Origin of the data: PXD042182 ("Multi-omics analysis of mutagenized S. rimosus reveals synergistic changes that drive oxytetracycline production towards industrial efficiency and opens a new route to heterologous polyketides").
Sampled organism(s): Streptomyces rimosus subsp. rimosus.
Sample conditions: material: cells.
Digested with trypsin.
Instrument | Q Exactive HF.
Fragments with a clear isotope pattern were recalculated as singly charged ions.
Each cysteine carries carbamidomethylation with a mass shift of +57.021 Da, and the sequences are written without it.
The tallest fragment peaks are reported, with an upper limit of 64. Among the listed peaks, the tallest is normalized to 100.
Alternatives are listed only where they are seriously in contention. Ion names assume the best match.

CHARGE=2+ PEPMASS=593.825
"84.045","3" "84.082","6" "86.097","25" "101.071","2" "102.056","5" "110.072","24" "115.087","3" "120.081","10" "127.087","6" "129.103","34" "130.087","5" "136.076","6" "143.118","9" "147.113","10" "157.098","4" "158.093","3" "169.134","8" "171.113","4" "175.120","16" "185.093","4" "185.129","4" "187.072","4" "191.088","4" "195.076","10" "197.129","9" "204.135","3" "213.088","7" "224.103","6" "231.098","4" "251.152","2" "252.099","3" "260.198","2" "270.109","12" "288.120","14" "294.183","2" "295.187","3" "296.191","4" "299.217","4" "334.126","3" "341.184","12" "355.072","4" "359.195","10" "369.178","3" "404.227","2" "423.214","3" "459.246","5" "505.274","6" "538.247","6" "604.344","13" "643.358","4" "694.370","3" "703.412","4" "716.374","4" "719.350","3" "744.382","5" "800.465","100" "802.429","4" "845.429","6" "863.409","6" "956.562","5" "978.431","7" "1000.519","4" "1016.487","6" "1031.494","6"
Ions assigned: 84.045 [imm E-H2O] | 102.056 [a1+] | 158.093 [y1-NH3+] | 175.120 [y1+] | 213.088 [b2-H2O+] | 231.098 [b2+] | 270.109 [b3-H2O+] | 288.120 [b3+] | 359.195 [internal VTSA] | 369.178 [b4-H2O+] | 404.227 [y4+] | 505.274 [y5+] | 604.344 [y6+] | 703.412 [y7+] | 800.465 [y8+] | 956.562 [y10+]
First choice: ETGVPVVTSAAR
How sure: almost certain
Chemical formula: C50H87N15O18
Calculated monoisotopic mass: 1185.6354 Da
Bonds covered: 8 of 11
Protein: Phthiocerol/phenolphthiocerol synthesis polyketide synthase type I PpsE (ppsE3, A0ABY3ZBR3)
Residues: 848-859
Organism: Streptomyces rimosus